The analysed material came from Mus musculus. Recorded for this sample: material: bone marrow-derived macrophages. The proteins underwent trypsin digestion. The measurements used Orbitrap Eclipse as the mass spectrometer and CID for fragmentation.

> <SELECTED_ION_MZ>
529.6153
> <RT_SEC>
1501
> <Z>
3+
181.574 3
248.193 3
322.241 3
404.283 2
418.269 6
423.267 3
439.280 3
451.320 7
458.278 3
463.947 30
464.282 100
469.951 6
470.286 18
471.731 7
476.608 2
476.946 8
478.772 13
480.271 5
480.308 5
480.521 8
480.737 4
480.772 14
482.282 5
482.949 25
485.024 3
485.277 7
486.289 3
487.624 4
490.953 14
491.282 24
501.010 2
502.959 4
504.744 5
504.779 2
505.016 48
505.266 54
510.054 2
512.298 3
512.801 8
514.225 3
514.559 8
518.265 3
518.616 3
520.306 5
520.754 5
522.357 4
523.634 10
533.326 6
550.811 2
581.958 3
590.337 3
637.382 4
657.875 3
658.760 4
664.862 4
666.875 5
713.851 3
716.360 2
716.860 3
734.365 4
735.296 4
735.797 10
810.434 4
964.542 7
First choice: [TMTpro]-VERRGS[Phospho]ELTR
Confidence: 90%
Runners-up: none close
Modified residues: a TMTpro tag on the N-terminus and phosphorylation on S6 | Chemical formula: C56[13C]7H113N20[15N]2O23P | Theoretical neutral mass: 1585.8262 Da | Explained intensity: 6% | Cleavages seen: 3 of 9 | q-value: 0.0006 | From protein: DENN domain-containing protein 2A (Dennd2a, Q8C4S8) | Location: 90-99 | Measured neutral mass: 1585.824 Da
Peak assignments: 404.28 = b1; 533.33 = b2; 423.27 = b4(2+); 478.77 = y8-98(2+); 486.29 = b6-98(2+); 550.81 = b7-98(2+); 657.88 = b9-98(2+)